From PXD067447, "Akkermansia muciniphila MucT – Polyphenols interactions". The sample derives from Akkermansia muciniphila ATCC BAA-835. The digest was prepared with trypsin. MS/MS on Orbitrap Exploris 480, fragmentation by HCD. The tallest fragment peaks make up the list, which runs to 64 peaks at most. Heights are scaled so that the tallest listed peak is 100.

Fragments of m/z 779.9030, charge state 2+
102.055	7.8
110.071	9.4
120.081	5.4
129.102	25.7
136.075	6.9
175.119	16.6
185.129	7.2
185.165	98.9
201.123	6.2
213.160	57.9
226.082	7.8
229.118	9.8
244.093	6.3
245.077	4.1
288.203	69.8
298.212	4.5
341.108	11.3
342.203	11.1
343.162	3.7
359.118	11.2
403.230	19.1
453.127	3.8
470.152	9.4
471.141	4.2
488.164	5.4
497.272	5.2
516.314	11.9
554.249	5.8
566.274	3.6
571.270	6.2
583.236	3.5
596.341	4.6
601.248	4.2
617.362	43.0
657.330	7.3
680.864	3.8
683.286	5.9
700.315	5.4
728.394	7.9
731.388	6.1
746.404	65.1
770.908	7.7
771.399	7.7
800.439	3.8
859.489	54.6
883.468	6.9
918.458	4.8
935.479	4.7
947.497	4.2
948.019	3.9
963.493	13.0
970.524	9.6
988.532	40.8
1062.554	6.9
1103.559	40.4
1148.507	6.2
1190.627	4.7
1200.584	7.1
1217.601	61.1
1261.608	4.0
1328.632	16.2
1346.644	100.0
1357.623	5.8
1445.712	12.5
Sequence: IVENDELETLDIR
P(correct): 99%
Chemical formula: C66H111N17O26; Monoisotopic mass: 1557.7886 Da; Precursor error: +1.8 ppm; Protein's organism: Akkermansia muciniphila; Residues whose order the peaks leave open: none
Fragment matches:
  1346.644 y11
  185.165 a2
  288.203 y2
  746.404 y6
  1217.601 y10
  213.160 b2
  859.489 y7
  617.362 y5
  988.532 y8
  1103.559 y9
  403.230 y3
  175.119 y1
  1328.632 y11-H2O
  1445.712 y12
  516.314 y4
  341.108 internal END-H2O
  359.118 internal END
  342.203 b3
  229.118 internal VE
  970.524 y8-H2O
  728.394 y6-H2O
  226.082 internal EN-H2O
  102.055 immonium E
  1200.584 y10-NH3
  244.093 internal EN
  201.123 internal VE-CO
  571.270 b5
  683.286 b6-NH3
  554.249 b5-NH3
  488.164 internal ENDE
  700.315 b6
  245.077 internal DE
  343.162 internal VEN